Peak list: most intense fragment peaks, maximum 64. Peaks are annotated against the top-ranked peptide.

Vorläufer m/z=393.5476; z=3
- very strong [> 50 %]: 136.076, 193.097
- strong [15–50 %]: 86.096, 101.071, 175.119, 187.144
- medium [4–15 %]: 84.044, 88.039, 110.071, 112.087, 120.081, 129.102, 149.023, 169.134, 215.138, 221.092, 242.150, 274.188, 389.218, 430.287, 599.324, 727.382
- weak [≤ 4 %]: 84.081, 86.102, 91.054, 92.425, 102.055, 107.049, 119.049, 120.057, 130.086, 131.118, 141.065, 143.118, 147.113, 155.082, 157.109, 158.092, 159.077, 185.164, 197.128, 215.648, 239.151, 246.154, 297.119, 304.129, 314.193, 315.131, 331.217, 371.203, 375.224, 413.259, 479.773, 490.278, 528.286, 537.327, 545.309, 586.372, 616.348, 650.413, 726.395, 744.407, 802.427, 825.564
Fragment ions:
175.119: y1+
331.217: y2+
430.287: y3+
215.648: y3++
545.309: y4+
616.348: y5+
744.407: y6+
479.773: y8++
221.092: b2+
157.109: y1-H2O+
158.092: y1-NH3+
314.193: y2-NH3+
413.259: y3-NH3+
528.286: y4-NH3+
599.324: y5-NH3+
726.395: y6-H2O+
727.382: y6-NH3+
304.129: b3-H2O+
193.097: a2+
187.144: int TL-CO
197.128: int TL-H2O
215.138: int TL
242.150: int LQ
315.131: int QAD
371.203: int DVR
84.044: imm Q-NH3
86.096: imm L/I
88.039: imm D
101.071: imm Q
112.087: imm R-NH3
136.076: imm Y
Best candidate: GYTLQADVRR (0.99)
Modified residues: none
Elemental formula: C50H83N17O16
Calculated mass: 1177.6204 Da
Cleavages seen: 7 of 9
Precursor neutral mass: 1177.621 Da
Order not shown by the fragments: G1-Y2, T3-L4

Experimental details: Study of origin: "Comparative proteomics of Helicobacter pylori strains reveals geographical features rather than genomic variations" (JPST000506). Conditions of this sample: organism: Helicobacter pylori. The digestion used trypsin.